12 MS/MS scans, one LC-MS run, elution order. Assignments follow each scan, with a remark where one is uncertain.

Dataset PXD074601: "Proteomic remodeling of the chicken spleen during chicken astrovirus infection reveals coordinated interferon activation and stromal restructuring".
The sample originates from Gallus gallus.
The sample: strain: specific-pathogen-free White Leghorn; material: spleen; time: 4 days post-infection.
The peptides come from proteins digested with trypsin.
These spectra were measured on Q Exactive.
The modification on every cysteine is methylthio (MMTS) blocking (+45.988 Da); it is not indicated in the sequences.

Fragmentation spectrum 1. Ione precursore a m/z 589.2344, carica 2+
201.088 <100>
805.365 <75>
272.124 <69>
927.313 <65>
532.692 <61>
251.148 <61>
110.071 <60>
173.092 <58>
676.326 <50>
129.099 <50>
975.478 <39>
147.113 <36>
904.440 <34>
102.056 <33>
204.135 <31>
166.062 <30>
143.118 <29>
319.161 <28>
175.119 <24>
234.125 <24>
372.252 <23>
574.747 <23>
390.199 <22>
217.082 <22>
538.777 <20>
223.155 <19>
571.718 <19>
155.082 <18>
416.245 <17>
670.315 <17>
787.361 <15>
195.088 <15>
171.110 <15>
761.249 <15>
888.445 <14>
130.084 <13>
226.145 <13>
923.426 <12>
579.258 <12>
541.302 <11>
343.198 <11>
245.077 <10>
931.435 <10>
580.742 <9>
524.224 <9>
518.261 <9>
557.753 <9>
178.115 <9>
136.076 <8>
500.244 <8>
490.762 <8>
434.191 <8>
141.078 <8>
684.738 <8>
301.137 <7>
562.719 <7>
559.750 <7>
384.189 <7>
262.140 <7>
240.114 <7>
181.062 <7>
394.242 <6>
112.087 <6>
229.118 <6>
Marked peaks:
ion	m/z
y1 +K	147.113
y2 +G	204.135
y3 +D	319.161
y4 +D	434.191
y9	927.313
y10^2 +H	532.692
b2 +LH	251.148
y1-NH3	130.084
a2	223.155
immonium E	102.056
immonium H	110.071
Best hit: LHGGTCEDDGK
ID confidence: secure, 99%
PTMs: only the fixed ones | Error: +0.2 ppm | Matched intensity: 28% | Source protein: Agrin (AGRN, A0A8V0ZM18) | Position in protein: 1452-1462 | Cleavage: one end was not made by the enzyme

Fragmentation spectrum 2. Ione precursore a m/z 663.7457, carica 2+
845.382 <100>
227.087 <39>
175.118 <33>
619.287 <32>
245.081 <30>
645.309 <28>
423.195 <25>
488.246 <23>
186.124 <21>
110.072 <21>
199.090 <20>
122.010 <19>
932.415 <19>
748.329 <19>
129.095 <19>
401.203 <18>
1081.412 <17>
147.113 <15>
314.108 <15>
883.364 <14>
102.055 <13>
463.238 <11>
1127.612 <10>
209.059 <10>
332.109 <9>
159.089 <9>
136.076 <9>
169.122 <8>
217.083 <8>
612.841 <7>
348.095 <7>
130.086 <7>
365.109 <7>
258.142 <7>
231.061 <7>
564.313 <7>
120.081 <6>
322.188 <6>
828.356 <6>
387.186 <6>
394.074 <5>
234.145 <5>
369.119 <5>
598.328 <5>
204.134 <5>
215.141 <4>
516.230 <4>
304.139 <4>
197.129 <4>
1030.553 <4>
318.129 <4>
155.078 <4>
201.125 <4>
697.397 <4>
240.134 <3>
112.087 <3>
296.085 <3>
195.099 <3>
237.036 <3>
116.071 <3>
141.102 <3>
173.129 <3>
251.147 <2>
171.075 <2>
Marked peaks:
ion	m/z
y1 +R	175.118
y4 +SPE	488.246
y5 +M	619.287
y6 +E	748.329
y7 +P	845.382
y7^2	423.195
y8 +S	932.415
y9 +C	1081.412
b3 +EDC	394.074
y7-NH3	828.356
a1	102.055
a2	217.083
int CS	237.036
immonium R-NH3	112.087
Best hit: EDCSPEMSPER selected as M+1
ID confidence: secure, 99%
PTMs: only the fixed ones | Matched intensity: 40% | Source protein: Interferon induced protein 35 (IFI35, A0A8V0ZNC1) | Position in protein: 18-28

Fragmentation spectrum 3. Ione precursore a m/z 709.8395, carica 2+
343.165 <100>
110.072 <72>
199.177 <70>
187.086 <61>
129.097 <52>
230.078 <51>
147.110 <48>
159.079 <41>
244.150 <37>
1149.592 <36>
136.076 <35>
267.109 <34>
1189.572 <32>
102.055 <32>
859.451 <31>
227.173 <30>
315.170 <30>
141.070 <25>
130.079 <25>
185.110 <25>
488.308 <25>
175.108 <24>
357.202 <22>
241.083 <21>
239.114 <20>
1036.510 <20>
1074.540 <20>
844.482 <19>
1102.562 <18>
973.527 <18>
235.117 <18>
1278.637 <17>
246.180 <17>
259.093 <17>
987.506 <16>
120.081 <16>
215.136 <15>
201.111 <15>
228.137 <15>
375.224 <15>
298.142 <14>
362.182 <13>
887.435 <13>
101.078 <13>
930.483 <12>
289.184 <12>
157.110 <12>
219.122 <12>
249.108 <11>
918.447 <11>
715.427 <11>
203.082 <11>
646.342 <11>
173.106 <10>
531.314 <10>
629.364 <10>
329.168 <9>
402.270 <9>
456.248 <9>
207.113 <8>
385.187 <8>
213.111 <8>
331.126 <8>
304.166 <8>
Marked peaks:
ion	m/z
y1 +K	147.110
y2 +V	246.180
y3 +E	375.224
y4 +L	488.308
y6 +NI	715.427
y7 +E	844.482
y8 +E	973.527
y9 +E	1102.562
a2	159.079
immonium E	102.055
Best hit: GEEEEENILEVK selected as M+1
ID confidence: probable, 90%
PTMs: none | Matched intensity: 16%

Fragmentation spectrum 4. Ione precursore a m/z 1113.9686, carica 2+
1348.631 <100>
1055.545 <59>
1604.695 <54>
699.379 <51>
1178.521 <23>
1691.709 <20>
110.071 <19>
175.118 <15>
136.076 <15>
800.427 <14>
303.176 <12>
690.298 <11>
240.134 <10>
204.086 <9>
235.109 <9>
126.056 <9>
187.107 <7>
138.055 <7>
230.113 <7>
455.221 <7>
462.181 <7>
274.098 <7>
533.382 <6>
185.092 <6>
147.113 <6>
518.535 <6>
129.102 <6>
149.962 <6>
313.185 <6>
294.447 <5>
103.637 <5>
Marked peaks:
ion	m/z
y1 +R	175.118
y2 +Q	303.176
y6	699.379
y7 +T	800.427
y10 +PAS	1055.545
y15	1604.695
y16 +S	1691.709
b2 +VS	187.107
b3-H2O	240.134
int SP	185.092
int SAA	230.113
Best hit: VSAAGCSPCESSPASTPLGEQR selected as M+1
ID confidence: probable, 90%
PTMs: only the fixed ones | Matched intensity: 49% | Source protein: Drebrin (DBN1, P18302) | Position in protein: 370-391

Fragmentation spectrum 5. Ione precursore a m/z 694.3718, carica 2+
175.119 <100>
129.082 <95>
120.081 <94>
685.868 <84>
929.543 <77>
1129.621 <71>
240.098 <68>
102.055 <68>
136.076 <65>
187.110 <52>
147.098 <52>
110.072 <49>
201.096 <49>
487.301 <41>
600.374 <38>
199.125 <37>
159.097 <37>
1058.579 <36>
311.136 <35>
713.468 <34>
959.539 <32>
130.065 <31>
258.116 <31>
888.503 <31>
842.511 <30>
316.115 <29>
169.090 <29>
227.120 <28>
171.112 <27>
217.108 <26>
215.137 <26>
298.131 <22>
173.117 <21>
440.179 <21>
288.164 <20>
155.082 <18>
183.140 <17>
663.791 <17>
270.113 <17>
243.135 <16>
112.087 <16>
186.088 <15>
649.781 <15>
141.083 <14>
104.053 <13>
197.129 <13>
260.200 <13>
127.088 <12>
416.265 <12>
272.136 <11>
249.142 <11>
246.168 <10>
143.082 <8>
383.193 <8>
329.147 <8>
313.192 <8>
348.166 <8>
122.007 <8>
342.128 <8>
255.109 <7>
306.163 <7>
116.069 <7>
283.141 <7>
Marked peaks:
ion	m/z
y1 +R	175.119
y3 +QL	416.265
y4 +A	487.301
y6 +LL	713.468
y7 +E	842.511
y8 +S	929.543
y9 +E	1058.579
y10 +A	1129.621
b3 +EQA	329.147
b2-H2O	240.098
b3-H2O	311.136
b4-H2O	440.179
a1	102.055
immonium R-NH3	112.087
Best hit: EQAESELLAQLR selected as M+1
ID confidence: probable, 90%
PTMs: none | Matched intensity: 32% | Source protein: Small ribosomal subunit protein mS31 (MRPS31, A0A8V0XHK5) | Position in protein: 144-155

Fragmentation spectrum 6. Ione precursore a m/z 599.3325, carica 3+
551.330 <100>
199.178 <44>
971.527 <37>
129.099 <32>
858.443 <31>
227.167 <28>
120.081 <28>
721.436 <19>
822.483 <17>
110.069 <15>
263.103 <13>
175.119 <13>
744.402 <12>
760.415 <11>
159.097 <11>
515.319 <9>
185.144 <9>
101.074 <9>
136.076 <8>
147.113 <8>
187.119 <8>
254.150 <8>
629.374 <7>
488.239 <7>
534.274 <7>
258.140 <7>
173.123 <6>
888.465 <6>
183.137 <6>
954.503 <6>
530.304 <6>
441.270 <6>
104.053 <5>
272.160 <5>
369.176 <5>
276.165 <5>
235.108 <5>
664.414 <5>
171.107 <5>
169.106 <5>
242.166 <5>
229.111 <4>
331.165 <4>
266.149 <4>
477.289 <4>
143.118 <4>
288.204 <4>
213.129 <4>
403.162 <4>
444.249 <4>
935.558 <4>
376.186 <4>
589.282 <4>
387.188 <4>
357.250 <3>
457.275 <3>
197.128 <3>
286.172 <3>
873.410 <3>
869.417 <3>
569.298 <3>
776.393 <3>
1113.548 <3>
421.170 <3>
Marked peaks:
ion	m/z
y1 +K	147.113
y4 +PDE	488.239
y5 +T	589.282
y7 +FH	873.410
b4	457.275
b14^2	760.415
immonium H	110.069
immonium F	120.081
Best hit: KSQLPALAIFHTPDEK selected as M+1
ID confidence: uncertain, 40%
Other possibilities: RPSRRGPSAALGAAMAAR [outside chance, 10%]
More than one sequence is compatible with the scan.

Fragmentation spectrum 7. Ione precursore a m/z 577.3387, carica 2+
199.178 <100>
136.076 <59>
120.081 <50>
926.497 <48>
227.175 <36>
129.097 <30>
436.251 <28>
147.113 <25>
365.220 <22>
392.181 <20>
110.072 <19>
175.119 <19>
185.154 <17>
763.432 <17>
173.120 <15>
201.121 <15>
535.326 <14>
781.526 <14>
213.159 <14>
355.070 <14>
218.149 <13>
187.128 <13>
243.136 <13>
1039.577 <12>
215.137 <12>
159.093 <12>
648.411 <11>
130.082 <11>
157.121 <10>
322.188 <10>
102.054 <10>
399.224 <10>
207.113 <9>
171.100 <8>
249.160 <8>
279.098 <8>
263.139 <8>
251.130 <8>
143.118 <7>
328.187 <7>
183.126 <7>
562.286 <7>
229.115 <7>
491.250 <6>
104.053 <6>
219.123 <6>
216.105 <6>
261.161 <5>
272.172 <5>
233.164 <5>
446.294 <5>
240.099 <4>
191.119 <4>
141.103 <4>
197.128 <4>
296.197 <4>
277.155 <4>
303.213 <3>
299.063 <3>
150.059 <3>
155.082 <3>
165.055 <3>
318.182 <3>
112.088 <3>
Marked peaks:
ion	m/z
y1 +K	147.113
y2 +A	218.149
y3 +F	365.220
y4 +A	436.251
y5 +V	535.326
y6 +I	648.411
y7 +D	763.432
y8 +Y	926.497
y9 +L	1039.577
b2 +IL	227.175
y2-NH3	201.121
a2	199.178
int IV	213.159
int LY-CO	249.160
int LY	277.155
int YD	279.098
int VAF	318.182
int DIV	328.187
int LYD	392.181
int DIVA	399.224
int YDIV	491.250
immonium F	120.081
immonium Y	136.076
Best hit: ILYDIVAFAK selected as M+1
ID confidence: secure, 99%
PTMs: none | Matched intensity: 60% | Source protein: DnaJ homolog subfamily C member 10 (DNAJC10, A0A8V0ZPK3) | Position in protein: 451-460

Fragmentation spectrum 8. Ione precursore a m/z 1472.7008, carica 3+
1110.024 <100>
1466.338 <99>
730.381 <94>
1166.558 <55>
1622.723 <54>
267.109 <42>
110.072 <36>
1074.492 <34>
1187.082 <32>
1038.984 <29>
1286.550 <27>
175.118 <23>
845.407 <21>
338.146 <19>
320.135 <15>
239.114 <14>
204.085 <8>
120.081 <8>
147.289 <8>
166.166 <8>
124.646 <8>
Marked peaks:
ion	m/z
y1 +R	175.118
y7	730.381
y8 +D	845.407
y11 +DYY	1286.550
b2 +HE	267.109
b3 +A	338.146
b18^2	1038.984
b19^2 +A	1074.492
b20^2 +A	1110.024
b21^2 +I	1166.558
b3-H2O	320.135
a2	239.114
prec-H2O^3	1466.338
immonium H	110.072
immonium F	120.081
Best hit: HEAFESDLAAHQDRVEQIAAIAQELNELDYYDSPSVNAR selected as M+1
ID confidence: probable, 85%
PTMs: none | Matched intensity: 84%

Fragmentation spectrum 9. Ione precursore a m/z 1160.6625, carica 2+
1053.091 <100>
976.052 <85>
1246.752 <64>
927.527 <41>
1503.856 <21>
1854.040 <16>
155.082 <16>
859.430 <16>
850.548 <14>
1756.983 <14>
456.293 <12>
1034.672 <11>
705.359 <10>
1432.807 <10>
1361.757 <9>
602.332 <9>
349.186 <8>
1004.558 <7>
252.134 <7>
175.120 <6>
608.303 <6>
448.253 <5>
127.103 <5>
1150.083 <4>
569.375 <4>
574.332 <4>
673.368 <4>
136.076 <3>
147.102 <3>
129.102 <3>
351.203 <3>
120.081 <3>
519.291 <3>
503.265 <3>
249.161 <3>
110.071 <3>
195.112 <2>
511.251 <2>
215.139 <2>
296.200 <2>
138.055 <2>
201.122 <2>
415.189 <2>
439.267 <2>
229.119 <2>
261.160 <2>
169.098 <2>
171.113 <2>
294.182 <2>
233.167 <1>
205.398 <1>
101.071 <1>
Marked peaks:
ion	m/z
y1 +R	175.120
y4 +PAL	456.293
y5 +L	569.375
y8 +PAL	850.548
y10 +AL	1034.672
y12 +PD	1246.752
y13 +D	1361.757
y14 +A	1432.807
y15 +A	1503.856
y18 +PGV	1756.983
y19 +P	1854.040
y19^2	927.527
y20^2 +P	976.052
y21^2 +G	1004.558
y22^2 +P	1053.091
b2 +LT	215.139
y4-NH3	439.267
b3-H2O	294.182
b4-H2O	351.203
b5-H2O	448.253
int PG	155.082
int PA	169.098
int VA	171.113
int PP	195.112
int PGP	252.134
int PGPP	349.186
int PGVAAD	511.251
int PPPGVA	519.291
Best hit: LTPGPPPGVAADPDALPALLPALR selected as M+1
ID confidence: secure, 99%
PTMs: none | Matched intensity: 83% | Source protein: Phosphopantothenate--cysteine ligase (PPCS, A0A3Q2UEL1) | Position in protein: 213-236

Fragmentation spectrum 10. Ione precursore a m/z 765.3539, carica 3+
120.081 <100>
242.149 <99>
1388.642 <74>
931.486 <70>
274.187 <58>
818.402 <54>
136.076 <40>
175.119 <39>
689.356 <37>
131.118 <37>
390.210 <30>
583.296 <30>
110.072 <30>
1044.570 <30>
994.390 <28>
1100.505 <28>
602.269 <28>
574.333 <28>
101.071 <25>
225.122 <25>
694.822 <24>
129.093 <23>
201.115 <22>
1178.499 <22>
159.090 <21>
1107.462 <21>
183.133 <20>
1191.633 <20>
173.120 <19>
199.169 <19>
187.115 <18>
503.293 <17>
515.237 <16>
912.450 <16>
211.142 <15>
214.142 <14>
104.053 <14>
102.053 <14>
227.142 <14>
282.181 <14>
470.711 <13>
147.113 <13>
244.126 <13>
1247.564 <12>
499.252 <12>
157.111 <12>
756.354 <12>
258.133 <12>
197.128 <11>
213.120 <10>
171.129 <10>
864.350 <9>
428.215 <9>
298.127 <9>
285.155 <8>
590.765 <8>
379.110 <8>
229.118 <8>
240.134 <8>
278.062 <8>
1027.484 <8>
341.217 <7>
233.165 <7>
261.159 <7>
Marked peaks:
ion	m/z
y1 +R	175.119
y2 +V	274.187
y5 +HGD	583.296
y8 +FCD	994.390
y9 +L	1107.462
y10 +A	1178.499
y12 +PL	1388.642
y12^2	694.822
b2 +LQ	242.149
b3 +V	341.217
b2-NH3	225.122
int GCA	278.062
int PLA	282.181
int QVG	285.155
int GCAT	379.110
immonium Q	101.071
immonium H	110.072
immonium F	120.081
Best hit: LQVGQGCATPLALFCDHGDVR selected as M+2
ID confidence: probable, 90%
PTMs: only the fixed ones | Matched intensity: 42% | Source protein: PrdX deacylase domain-containing protein 1 (PRORSD1P, A0A8V0YXW9) | Position in protein: 156-176

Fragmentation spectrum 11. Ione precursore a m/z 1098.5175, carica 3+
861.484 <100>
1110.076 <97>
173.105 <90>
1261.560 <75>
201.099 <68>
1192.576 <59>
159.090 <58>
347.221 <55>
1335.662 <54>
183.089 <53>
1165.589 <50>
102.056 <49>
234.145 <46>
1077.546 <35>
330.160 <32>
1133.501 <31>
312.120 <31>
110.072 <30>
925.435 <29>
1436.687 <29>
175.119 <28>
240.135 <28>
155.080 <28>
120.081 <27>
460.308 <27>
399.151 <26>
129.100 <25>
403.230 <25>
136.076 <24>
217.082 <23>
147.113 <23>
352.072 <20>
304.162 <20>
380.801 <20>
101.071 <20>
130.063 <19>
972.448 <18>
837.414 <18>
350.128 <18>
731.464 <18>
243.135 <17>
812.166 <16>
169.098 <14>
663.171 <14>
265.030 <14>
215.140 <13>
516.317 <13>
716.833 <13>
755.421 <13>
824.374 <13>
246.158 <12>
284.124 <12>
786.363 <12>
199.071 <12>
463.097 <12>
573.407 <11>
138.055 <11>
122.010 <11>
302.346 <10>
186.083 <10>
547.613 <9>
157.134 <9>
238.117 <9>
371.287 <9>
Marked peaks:
ion	m/z
y1 +R	175.119
y2 +E	304.162
y3 +V	403.230
y4 +L	516.317
y7 +PFT	861.484
y9 +SE	1077.546
y10 +D	1192.576
b10	1133.501
b11 +Q	1261.560
int PAA	240.135
immonium Q	101.071
immonium E	102.056
immonium H	110.072
immonium F	120.081
immonium Y	136.076
immonium W	159.090
Best hit: TVCVYGHLDVQPAALEDGWDSEPFTLVER selected as M+1
ID confidence: probable, 90%
PTMs: only the fixed ones | Matched intensity: 34%

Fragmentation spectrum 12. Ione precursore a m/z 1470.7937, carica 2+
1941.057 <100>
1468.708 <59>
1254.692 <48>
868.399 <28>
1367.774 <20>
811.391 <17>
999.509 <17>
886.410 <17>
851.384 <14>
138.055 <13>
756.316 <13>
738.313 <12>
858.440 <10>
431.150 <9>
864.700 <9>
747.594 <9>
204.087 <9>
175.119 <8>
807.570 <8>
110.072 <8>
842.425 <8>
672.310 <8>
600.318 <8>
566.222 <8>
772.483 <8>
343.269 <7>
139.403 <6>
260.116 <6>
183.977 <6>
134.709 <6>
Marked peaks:
ion	m/z
y7	772.483
y12	1254.692
y13 +I	1367.774
y18	1941.057
b9	886.410
b10 +I	999.509
b8-NH3	756.316
b9-H2O	868.399
int SNND	431.150
Best hit: TALSNNDGLIPLTFDIPADAQSLQVVVK selected as M+1
ID confidence: uncertain, 60%